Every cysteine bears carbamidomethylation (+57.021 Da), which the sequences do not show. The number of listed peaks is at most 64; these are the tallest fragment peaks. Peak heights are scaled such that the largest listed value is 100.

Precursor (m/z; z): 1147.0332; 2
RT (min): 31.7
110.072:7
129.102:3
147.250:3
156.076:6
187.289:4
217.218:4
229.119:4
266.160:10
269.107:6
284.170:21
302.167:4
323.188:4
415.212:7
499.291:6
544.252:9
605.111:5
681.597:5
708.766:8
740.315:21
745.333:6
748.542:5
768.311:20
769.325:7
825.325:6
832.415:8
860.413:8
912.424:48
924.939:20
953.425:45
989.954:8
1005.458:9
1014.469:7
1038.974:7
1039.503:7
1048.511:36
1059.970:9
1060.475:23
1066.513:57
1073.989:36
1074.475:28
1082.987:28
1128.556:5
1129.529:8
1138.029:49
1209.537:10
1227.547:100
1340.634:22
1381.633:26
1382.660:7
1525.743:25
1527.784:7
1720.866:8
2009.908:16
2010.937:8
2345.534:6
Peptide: SEVEEGHGKLPSMPAAEEMHK
Confidence: 0.99
Next best: none
Mods: none | Chemical formula: C96H153N27O34S2 | Error: +0.2 ppm | Share of listed intensity explained: 72% | Bonds covered: 11 of 20 | Observed mass: 2292.052 Da
Fragment annotation: [(284.170, "y2"), (415.212, "y3"), (544.252, "y4"), (912.424, "y8"), (1227.547, "y11"), (1340.634, "y12"), (1525.743, "y14"), (860.413, "y16++"), (924.939, "y17++"), (768.311, "b7"), (825.325, "b8"), (953.425, "b9"), (1066.513, "b10"), (1381.633, "b13"), (2009.908, "b19"), (1005.458, "b19++"), (1073.989, "b20++"), (129.102, "y1-H2O"), (266.160, "y2-H2O"), (1209.537, "y11-H2O"), (1048.511, "b10-H2O"), (740.315, "a7"), (1138.029, "precursor-H2O++"), (229.119, "internal EV"), (269.107, "internal MH"), (110.072, "imm H")]

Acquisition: Biological source: Homo sapiens. For digestion, trypsin was used. The technique used to fragment the peptides was HCD.